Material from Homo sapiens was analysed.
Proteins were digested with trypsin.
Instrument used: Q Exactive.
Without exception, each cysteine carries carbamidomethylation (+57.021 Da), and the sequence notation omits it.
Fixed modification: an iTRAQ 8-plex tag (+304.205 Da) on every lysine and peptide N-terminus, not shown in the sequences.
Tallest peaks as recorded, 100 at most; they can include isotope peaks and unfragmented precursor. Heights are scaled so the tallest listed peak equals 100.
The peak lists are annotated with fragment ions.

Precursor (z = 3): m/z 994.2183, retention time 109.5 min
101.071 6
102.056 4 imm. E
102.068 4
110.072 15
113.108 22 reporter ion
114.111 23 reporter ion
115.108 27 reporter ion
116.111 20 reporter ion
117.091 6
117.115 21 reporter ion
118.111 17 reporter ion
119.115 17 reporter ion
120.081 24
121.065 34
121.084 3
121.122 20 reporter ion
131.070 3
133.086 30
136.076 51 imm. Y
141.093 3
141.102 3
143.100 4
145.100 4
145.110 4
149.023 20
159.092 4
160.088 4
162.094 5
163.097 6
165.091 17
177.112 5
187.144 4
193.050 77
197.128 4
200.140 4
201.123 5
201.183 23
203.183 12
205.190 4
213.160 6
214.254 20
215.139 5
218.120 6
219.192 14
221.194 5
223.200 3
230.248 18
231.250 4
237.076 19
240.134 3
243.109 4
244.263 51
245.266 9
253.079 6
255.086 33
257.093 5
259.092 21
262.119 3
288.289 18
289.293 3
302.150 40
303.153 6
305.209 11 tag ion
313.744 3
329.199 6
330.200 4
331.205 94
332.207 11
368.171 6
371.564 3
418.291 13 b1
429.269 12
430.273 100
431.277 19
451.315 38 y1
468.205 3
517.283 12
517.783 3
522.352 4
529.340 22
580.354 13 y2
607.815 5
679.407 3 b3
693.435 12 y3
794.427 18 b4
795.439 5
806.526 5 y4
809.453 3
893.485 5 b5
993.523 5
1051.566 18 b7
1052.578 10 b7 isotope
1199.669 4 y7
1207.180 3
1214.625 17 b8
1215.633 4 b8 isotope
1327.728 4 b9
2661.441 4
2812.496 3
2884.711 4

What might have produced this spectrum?
INFDVTGYIVGANIETYLLEK
Confidence: 0.99

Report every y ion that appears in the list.
y1, y2, y3, y4 and y7.

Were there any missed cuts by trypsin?
None were missed.